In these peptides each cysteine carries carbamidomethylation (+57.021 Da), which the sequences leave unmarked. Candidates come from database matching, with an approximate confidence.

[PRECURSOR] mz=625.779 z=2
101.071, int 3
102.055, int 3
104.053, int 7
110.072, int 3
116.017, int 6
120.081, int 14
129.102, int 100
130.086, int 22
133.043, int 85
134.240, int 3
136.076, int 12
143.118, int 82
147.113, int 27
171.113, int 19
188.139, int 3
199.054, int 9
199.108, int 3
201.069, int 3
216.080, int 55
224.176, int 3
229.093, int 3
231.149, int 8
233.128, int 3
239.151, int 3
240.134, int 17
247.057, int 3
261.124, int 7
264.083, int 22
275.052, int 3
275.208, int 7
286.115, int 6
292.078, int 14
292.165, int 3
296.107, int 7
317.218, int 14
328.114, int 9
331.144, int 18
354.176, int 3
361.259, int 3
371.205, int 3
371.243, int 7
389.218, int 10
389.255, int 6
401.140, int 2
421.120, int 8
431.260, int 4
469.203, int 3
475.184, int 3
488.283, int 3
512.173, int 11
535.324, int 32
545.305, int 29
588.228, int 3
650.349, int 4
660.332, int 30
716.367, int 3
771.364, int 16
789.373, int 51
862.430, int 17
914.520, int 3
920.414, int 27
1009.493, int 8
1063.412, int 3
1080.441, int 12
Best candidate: GICMEDGGNGIK (0.99)
Modifications: only the fixed ones
Matched intensity: 62%
Bonds covered: 9 of 11
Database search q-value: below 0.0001
Measured neutral mass: 1249.543 Da
Order not fixed by the main ion series: G1-I2, G10-I11
Ions assigned: 102.06 = immonium E, 104.05 = immonium M, 129.10 = y1-H2O, 130.09 = y1-NH3, 133.04 = immonium C(cam), 143.12 = a2, 147.11 = y1, 171.11 = b2, 229.09 = internal GGN, 286.12 = internal GGNG, 317.22 = y3, 331.14 = b3, 421.12 = internal CME, 431.26 = y4, 488.28 = y5, 545.31 = y6, 660.33 = y7, 771.36 = y8-H2O, 789.37 = y8, 920.41 = y9, 1063.41 = y10-NH3, 1080.44 = y10

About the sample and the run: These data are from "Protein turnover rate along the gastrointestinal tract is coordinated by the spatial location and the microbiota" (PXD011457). The sample analysed here came from Mus musculus. Experimental condition: fraction: SAX fraction pH 11. The peptides come from proteins digested with trypsin. MS/MS fragmentation: HCD.